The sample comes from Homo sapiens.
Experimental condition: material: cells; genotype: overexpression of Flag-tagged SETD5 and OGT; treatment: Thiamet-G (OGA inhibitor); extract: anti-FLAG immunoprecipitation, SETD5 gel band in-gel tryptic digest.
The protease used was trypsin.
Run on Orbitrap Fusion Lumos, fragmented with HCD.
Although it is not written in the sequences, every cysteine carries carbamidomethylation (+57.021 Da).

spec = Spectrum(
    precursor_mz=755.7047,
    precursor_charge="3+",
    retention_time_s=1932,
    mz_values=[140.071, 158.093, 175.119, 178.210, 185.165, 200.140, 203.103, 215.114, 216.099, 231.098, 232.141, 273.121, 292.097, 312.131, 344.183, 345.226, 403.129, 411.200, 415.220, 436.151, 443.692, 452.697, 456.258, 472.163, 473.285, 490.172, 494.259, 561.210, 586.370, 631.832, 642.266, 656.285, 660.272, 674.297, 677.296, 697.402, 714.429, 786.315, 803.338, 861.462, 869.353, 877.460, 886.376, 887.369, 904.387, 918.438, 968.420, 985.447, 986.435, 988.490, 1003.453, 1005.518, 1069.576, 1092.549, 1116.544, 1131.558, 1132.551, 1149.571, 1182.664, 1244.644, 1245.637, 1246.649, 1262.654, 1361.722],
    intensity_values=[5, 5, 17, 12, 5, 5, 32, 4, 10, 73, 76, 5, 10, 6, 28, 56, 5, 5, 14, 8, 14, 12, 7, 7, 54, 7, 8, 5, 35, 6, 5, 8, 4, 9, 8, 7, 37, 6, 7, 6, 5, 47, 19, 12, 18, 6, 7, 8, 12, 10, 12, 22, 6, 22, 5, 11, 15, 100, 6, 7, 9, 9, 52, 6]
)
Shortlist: {"TELACNNTVIGSQM(+31.99)QLQLGR": "very likely"}
Mods: dioxidation on M14
Monoisotopic mass: 2264.0889 Da
Precursor error: +1.5 ppm
Bonds covered: 16 of 19
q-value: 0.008
Protein: Histone-lysine N-methyltransferase SETD5 (SETD5, Q9C0A6)
Protein's organism: Homo sapiens
Residues the ladder does not order: T1-E2, C5-N7
Fragment matches: 158.093 = y1-NH3, 175.119 = y1, 203.103 = a2, 215.114 = y2-NH3, 216.099 = int. NT, 231.098 = b2, 232.141 = y2, 273.121 = int. GSQ, 292.097 = int. QM(+31.99), 344.183 = b3, 345.226 = y3, 415.220 = b4, 436.151 = int. GSQM(+31.99), 456.258 = y4-NH3, 473.285 = y4, 490.172 = int. CNNT, 586.370 = y5, 631.832 = y11++, 697.402 = y6-NH3, 714.429 = y6, 786.315 = b7-NH3, 803.338 = b7, 877.460 = y7, 886.376 = b8-H2O, 904.387 = b8, 985.447 = b9-H2O, 986.435 = b9-NH3, 988.490 = y8-NH3, 1003.453 = b9, 1005.518 = y8, 1092.549 = y9, 1116.544 = b10, 1131.558 = y10-H2O, 1132.551 = y10-NH3, 1149.571 = y10, 1244.644 = y11-H2O, 1245.637 = y11-NH3, 1246.649 = y11-NH3 iso1, 1262.654 = y11, 1361.722 = y12